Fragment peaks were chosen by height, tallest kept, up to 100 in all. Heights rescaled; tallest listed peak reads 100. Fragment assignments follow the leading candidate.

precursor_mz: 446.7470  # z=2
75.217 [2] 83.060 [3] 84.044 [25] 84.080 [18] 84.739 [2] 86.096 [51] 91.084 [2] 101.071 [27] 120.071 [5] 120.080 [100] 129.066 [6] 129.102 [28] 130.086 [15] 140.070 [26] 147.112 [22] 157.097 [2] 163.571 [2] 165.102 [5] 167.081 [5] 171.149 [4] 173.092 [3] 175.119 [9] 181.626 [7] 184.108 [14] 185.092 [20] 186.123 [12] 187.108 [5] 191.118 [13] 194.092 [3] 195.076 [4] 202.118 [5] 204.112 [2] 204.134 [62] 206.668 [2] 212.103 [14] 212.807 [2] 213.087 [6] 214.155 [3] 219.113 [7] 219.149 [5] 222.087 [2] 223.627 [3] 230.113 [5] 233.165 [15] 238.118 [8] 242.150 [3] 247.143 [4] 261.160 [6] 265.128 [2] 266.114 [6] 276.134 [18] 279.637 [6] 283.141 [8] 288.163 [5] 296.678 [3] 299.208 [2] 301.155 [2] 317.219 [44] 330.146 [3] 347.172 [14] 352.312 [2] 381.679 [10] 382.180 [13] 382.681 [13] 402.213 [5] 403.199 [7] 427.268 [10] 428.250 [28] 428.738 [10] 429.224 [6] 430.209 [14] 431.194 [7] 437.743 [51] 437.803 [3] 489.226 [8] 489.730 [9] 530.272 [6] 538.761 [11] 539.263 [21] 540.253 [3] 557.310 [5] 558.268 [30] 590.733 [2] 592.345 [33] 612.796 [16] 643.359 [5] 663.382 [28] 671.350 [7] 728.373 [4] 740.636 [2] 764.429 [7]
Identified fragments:
y1	147.112
y2	204.134
y3	317.219
y5	592.345
y5^2+	296.678
y6	663.382
y7	764.429
b2	230.113
y1-H2O	129.102
y1-NH3	130.086
y2-H2O	186.123
y2-NH3	187.108
y3-H2O	299.208
y4-H2O	427.268
y4-NH3	428.250
y5-NH3^2+	288.163
b2-H2O	212.103
b2-NH3	213.087
b3-H2O	283.141
b4-H2O	430.209
b4-NH3	431.194
b5-H2O	558.268
b6-H2O	671.350
b7-H2O	728.373
a1	101.071
a2	202.118
parent-H2O^2+	437.743
int TA	173.092
int AF-CO	191.118
int QL-CO	214.155
int AF	219.113
int QL	242.150
int FQ	276.134
int AFQ	347.172
imm Q-NH3	84.044
imm K-NH3	84.080
imm L/I	86.096
imm F	120.080
Candidate peptides:
1. QTAFQLGK [99%]
Backbone bonds with an ion: 6 of 7
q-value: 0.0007
Neutral mass: 891.479 Da

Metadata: Sample organism: Arabidopsis thaliana. Digestion enzyme: trypsin. Instrument: Orbitrap Fusion; fragmentation: HCD.